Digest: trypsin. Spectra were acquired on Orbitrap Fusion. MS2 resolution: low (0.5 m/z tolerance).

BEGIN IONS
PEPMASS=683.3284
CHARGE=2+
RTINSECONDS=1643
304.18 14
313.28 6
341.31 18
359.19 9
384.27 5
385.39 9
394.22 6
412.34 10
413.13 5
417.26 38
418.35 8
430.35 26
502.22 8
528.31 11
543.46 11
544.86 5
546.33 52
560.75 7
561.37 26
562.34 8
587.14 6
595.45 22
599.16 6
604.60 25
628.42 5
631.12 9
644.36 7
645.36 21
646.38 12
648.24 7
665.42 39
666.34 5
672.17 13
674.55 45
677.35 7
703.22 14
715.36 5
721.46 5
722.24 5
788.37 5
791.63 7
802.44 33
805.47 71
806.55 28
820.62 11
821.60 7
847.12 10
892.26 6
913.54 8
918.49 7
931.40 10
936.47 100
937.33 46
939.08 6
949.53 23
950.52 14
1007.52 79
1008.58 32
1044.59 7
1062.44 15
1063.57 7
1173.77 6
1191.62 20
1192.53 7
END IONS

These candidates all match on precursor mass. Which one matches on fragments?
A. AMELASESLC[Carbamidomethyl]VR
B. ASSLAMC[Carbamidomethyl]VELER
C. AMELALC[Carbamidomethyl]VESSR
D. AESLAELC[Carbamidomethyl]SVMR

The answer is B.

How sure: 0.99
Ions assigned: 304.18 y(2), 341.31 b(4)-18, 359.19 b(4), 412.34 b(5)-18, 417.26 y(3), 418.35 y(3)+i, 430.35 b(5), 528.31 y(4)-18, 546.33 y(4), 560.75 y(9)^2, 561.37 b(6), 562.34 b(6)+i, 595.45 y(10)-18^2, 604.60 y(10)^2, 628.42 y(5)-17, 645.36 y(5), 646.38 y(5)+i, 674.55 p-18^2, 721.46 b(7), 788.37 y(6)-17, 802.44 b(8)-18, 805.47 y(6), 806.55 y(6)+i, 918.49 y(7)-18, 931.40 b(9)-18, 936.47 y(7), 937.33 y(7)+i, 949.53 b(9), 950.52 b(9)+i, 1007.52 y(8), 1008.58 y(8)+i, 1044.59 b(10)-18, 1062.44 b(10), 1063.57 b(10)+i, 1191.62 b(11), 1192.53 b(11)+i